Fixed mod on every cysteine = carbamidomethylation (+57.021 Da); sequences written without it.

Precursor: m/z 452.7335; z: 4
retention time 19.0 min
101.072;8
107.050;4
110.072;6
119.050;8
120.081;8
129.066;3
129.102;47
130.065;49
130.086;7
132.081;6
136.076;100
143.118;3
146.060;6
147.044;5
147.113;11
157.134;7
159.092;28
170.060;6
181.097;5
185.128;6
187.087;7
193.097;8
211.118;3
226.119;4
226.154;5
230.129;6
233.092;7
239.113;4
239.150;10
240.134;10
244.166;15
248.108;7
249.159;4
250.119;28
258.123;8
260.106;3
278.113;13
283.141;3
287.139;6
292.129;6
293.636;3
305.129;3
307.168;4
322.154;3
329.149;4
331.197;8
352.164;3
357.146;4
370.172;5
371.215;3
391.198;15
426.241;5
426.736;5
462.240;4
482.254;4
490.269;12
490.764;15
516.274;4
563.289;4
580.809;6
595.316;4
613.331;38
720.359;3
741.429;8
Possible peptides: {"NYLAWYQQKPGQSPK": "99%"}
Mods: none
Calculated monoisotopic mass: 1806.9053 Da
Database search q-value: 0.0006
Measured neutral mass: 1806.905 Da
Order not shown by the fragments: N1-Y2, Y6-Q8
Peaks accounted for:
101.072;8 "imm. Q"
107.050;4 "?"
110.072;6 "?"
119.050;8 "?"
120.081;8 "?"
129.066;3 "?"
129.102;47 "y1-H2O+"
130.065;49 "?"
130.086;7 "y1-NH3+"
132.081;6 "?"
136.076;100 "imm. Y"
143.118;3 "?"
146.060;6 "?"
147.044;5 "?"
147.113;11 "y1+"
157.134;7 "LA-CO internal"
159.092;28 "imm. W"
170.060;6 "?"
181.097;5 "?"
185.128;6 "LA internal"
187.087;7 "?"
193.097;8 "?"
211.118;3 "?"
226.119;4 "?"
226.154;5 "y2-H2O+"
230.129;6 "y4++"
233.092;7 "?"
239.113;4 "?"
239.150;10 "?"
240.134;10 "?"
244.166;15 "y2+"
248.108;7 "?"
249.159;4 "?"
250.119;28 "a2+"
258.123;8 "AW internal"
260.106;3 "b2-H2O+"
278.113;13 "b2+"
283.141;3 "PGQ internal"
287.139;6 "?"
292.129;6 "YQ internal"
293.636;3 "?"
305.129;3 "?"
307.168;4 "y6++"
322.154;3 "?"
329.149;4 "?"
331.197;8 "y3+"
352.164;3 "?"
357.146;4 "?"
370.172;5 "PGQS internal"
371.215;3 "y7++"
391.198;15 "b3+"
426.241;5 "y8-H2O++"
426.736;5 "y8-NH3++"
462.240;4 "b4+"
482.254;4 "?"
490.269;12 "y9-H2O++"
490.764;15 "y9-NH3++"
516.274;4 "y5+"
563.289;4 "?"
580.809;6 "y10++"
595.316;4 "y6-H2O+"
613.331;38 "y6+"
720.359;3 "?"
741.429;8 "y7+"

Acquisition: The protein sample was treated with trypsin for digestion. These are HCD spectra acquired on Q Exactive HF.